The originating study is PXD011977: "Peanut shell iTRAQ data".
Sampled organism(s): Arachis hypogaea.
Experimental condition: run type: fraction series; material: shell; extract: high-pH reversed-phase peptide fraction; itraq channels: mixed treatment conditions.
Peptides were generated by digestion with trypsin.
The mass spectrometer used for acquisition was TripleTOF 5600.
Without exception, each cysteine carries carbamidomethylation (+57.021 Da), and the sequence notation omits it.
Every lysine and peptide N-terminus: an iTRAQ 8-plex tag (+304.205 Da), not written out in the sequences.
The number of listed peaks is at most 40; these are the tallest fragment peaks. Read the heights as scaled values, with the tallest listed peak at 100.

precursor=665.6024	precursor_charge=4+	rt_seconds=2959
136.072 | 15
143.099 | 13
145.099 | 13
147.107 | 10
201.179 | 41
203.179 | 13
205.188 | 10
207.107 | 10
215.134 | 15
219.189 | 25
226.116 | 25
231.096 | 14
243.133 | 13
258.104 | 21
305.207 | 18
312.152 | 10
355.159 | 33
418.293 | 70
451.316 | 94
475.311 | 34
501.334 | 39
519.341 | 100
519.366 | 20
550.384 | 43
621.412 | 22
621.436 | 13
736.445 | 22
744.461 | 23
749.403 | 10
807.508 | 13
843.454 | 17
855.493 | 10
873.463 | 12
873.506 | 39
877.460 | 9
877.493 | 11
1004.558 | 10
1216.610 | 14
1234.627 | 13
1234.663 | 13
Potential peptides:
#1 LTPQEMTELESFAAADAVK [0.99]
Mods: only the fixed ones | Theoretical neutral mass: 2658.4036 Da | Precursor mass error: -8.7 ppm | Intensity explained: 62% | Bond coverage: 10 of 18 | Neutral mass: 2658.380 Da | Stretches of unproven order: P3-Q4, T7-E8, L9-A15
Ions assigned: [(226.12, "int PQ"), (231.10, "int TE"), (243.13, "int EL"), (355.16, "int PQE"), (418.29, "b(1)"), (451.32, "y(1)"), (501.33, "b(2)-H2O"), (519.34, "b(2)"), (550.38, "y(2)"), (621.41, "y(3)"), (736.45, "y(4)"), (744.46, "b(4)"), (855.49, "b(5)-H2O"), (873.51, "b(5)"), (1004.56, "b(6)"), (1216.61, "b(8)-H2O"), (1234.63, "b(8)")]